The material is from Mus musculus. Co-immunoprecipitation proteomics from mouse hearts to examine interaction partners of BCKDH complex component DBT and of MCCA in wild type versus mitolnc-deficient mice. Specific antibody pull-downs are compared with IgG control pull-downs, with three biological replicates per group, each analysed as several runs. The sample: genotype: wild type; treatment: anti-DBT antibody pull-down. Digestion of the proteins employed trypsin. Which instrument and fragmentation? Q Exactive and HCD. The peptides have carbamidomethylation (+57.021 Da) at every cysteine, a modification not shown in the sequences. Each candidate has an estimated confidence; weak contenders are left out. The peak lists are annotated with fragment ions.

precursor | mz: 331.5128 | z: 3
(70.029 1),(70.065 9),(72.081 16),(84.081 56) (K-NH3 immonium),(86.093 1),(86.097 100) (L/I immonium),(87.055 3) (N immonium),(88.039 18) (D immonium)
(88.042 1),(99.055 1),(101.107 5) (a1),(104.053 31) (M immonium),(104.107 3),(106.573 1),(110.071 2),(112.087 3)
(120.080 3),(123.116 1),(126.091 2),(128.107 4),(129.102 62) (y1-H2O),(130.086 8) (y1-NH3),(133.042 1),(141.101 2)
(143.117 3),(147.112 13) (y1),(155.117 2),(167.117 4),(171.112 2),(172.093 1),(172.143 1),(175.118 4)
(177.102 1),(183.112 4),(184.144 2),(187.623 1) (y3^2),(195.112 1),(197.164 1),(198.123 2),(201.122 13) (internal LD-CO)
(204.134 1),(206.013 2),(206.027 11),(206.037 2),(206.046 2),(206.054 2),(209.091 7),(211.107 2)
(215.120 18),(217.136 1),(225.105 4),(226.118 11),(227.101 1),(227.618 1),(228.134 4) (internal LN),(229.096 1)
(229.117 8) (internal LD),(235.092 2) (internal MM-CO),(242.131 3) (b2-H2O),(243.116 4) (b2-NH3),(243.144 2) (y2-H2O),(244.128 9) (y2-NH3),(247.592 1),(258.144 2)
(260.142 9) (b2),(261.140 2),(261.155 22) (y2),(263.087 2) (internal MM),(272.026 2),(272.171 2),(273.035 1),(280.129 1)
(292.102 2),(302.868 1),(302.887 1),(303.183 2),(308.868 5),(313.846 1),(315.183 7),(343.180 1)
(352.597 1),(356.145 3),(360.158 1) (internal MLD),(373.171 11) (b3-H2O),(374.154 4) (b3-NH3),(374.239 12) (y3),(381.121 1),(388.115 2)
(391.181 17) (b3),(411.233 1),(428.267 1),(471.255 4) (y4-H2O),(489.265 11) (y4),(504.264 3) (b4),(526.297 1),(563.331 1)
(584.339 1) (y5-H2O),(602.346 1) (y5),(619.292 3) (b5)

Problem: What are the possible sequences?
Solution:
* KMMLDLNK (0.99)

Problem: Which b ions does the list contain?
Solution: b2, b3, b4 and b5.

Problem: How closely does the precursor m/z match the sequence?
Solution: The calculated m/z equals 331.5138; accordingly, the error equals -2.9 ppm.

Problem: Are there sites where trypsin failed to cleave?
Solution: 1; cleavage was missed after K1.

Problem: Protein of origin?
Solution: Trifunctional enzyme subunit beta, mitochondrial (Hadhb, Q99JY0), residues 182 to 189.